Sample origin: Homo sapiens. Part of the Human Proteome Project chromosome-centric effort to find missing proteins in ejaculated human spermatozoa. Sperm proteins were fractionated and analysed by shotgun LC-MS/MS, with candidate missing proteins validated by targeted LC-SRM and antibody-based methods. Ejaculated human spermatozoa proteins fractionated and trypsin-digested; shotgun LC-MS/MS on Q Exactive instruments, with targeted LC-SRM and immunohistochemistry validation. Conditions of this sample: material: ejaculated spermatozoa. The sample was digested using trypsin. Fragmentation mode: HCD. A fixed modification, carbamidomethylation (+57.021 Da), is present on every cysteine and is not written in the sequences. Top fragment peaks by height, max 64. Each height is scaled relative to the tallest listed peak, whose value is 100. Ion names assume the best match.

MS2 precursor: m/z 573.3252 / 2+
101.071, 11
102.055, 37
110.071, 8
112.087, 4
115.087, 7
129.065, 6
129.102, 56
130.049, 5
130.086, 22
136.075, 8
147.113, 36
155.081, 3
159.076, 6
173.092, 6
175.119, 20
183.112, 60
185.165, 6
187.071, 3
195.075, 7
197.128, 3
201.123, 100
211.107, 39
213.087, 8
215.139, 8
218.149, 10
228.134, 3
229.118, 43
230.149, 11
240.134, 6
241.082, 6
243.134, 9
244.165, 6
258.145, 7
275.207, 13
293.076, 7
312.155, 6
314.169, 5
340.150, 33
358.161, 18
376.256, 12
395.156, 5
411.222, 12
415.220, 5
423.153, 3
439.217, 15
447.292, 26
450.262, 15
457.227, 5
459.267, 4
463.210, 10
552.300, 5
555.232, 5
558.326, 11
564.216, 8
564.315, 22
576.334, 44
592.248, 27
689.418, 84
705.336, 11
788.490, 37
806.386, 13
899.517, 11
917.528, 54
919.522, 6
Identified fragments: y1 147.11; y2 275.21; y3 376.26; y4 447.29; y5 576.33; y6 689.42; y7 788.49; y8 917.53; y8^2 459.27; b2 229.12; b3 358.16; b4 457.23; y1-18 129.10; y1-17 130.09; y5-18 558.33; y8-18 899.52; y8-18^2 450.26; b2-18 211.11; b3-18 340.15; b4-18 439.22; b5-18 552.30; a1 102.06; a2 201.12; p-18^2 564.32; internal AT-18 155.08; internal AT 173.09; internal IE-28 215.14; internal TK 230.15; internal IE 243.13; internal IEA 314.17; internal IEAT 415.22
Peptide: EVEVIEATKK
Est. probability: 0.99
Molecular formula: C50H88N12O18
Calculated mass: 1144.6340 Da
Error: +1.7 ppm
Matched intensity: 72%
Cleavages seen: 8 of 9
Observed mass: 1144.636 Da